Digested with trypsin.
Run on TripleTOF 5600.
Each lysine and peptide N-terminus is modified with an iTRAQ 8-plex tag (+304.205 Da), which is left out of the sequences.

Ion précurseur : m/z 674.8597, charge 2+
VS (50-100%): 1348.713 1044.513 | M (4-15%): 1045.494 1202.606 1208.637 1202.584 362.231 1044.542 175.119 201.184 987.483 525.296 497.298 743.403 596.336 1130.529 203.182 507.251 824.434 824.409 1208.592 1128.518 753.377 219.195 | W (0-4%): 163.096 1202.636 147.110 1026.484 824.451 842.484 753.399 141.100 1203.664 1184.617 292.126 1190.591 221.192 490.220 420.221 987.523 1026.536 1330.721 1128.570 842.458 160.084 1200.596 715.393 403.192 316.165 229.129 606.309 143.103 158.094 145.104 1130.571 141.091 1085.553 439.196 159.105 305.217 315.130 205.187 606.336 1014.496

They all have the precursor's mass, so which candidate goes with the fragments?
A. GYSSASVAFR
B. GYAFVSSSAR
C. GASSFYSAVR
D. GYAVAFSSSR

It is B, GYAFVSSSAR. Matching the b and y ions to the spectrum gives 5 for A, 12 for B, 3 for C and 7 for D.

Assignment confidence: confident
Identified fragments: y1 = 175.119, y4 = 420.221, y5 = 507.251, y6 = 606.309, y7 = 753.399, y8 = 824.434, y9 = 987.483, b1 = 362.231, b2 = 525.296, b3 = 596.336, b4 = 743.403, b5 = 842.484, y1-NH3 = 158.094, y2-NH3 = 229.129, y3-NH3 = 316.165, y4-NH3 = 403.192, y5-NH3 = 490.220, b5-H2O = 824.451, b8-H2O = 1085.553, a2 = 497.298, prec = 1348.713